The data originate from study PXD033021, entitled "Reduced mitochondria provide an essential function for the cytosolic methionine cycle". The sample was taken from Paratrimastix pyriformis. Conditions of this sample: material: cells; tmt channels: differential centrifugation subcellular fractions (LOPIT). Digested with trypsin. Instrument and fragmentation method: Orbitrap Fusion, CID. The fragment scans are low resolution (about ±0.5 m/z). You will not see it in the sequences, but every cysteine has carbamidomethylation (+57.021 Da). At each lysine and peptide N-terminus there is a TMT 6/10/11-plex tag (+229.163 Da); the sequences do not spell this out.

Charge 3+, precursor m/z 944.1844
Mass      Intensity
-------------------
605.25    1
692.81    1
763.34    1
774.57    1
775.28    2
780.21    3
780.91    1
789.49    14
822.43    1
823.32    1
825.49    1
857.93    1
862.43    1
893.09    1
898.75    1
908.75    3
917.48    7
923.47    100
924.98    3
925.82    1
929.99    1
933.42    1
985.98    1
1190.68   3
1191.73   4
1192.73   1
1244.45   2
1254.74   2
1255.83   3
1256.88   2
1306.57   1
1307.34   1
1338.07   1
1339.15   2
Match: DFLSAVANATKPGMM(+15.99)PAATPLPR (tentative, 45%) / DFLSAVANATKPGM(+15.99)MPAATPLPR (tentative, 45%)
Same sequence; the site is what is uncertain.
Taxon: Paratrimastix pyriformis
Precursor neutral mass: 2829.531 Da
Labelled peaks for the first candidate: 923.47 (b14-NH3²⁺); 1254.74 (y12)